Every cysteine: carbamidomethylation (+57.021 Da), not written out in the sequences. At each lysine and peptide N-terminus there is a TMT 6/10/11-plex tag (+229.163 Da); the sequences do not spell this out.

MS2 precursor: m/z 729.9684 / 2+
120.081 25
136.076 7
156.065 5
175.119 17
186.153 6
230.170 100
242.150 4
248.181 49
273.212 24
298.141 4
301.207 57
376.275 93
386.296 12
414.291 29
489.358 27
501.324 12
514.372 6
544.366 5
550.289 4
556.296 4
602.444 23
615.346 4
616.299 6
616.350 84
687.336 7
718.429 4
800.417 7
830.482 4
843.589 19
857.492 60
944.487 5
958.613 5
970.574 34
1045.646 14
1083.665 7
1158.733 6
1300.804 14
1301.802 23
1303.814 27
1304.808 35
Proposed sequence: ALSDLQLIK (confidence 99%)
Modifications: only the fixed ones
Chemical formula: C61[13C]8H121N13[15N]2O18
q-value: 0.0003
Neutral mass: 1457.922 Da
Order not fixed by the main ion series: L5-Q6
Matched peaks:
| m/z | ion |
|---|---|
| 376.275 | y1 |
| 489.358 | y2 |
| 602.444 | y3 |
| 843.589 | y5 |
| 958.613 | y6 |
| 1045.646 | y7 |
| 1158.733 | y8 |
| 301.207 | b1 |
| 414.291 | b2 |
| 501.324 | b3 |
| 616.350 | b4 |
| 857.492 | b6 |
| 970.574 | b7 |
| 1083.665 | b8 |
| 273.212 | a1 |
| 386.296 | a2 |
| 242.150 | LQ internal |
| 230.170 | intact tag |

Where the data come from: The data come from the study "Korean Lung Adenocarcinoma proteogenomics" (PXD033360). Sample from Homo sapiens. Conditions of this sample: material: lung tissue; clinical group: never-smoker lung adenocarcinoma without EGFR or ALK alteration; extract: tryptic peptides, high-pH reversed-phase fraction, global proteome; fraction: 12. Digestion of the proteins employed trypsin. Acquired on Q Exactive with HCD.